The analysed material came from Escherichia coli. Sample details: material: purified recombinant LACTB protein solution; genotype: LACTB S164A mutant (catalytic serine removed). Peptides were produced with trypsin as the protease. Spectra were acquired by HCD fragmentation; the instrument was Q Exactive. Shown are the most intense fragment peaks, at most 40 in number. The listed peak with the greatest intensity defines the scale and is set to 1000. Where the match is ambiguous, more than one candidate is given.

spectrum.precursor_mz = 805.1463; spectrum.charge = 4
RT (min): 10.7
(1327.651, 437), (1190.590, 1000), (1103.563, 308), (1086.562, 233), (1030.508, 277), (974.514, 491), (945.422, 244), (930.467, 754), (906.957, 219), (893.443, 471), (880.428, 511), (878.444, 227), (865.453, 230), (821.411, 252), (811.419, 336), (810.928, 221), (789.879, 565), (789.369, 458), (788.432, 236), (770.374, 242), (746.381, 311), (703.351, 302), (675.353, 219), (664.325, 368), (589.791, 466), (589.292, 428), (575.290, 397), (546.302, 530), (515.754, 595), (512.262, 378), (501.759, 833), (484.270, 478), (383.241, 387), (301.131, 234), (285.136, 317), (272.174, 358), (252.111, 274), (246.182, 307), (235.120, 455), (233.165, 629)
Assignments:
  246.18 y2 +VK
  383.24 y3 +H
  546.30 y4 +Y
  675.35 y5 +E
  788.43 y6 +I
  974.51 y7 +W
  1103.56 y8 +E
  1190.59 y9 +S
  1327.65 y10 +H
  664.33 y10^2+
  878.44 y14^2+
  906.96 y15^2+ +G
  512.26 b4
  746.38 b6 +PH
  893.44 b7 +F
  1030.51 b8 +H
  515.75 b8^2+
  589.29 b9^2+ +F
  703.35 b11^2+ +VE
  789.37 b13^2+ +GD
  880.43 b15-H2O^2+
  233.17 a2
  484.27 a4
  865.45 a7
  235.12 HP internal
  252.11 NH internal
  285.14 HF internal
  301.13 YH internal
  589.79 b9^2+ 13C
Top candidate: FLNHPHFHFVEGDISIHSEWIEYHVK - 99%
Formula: C153H209N39O39 | Theoretical neutral mass: 3216.5570 Da | Error: -0.3 ppm | Matched intensity: 72% | Cleavages seen: 17 of 25 | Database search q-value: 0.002 | Taxon: Escherichia coli | Observed mass: 3216.556 Da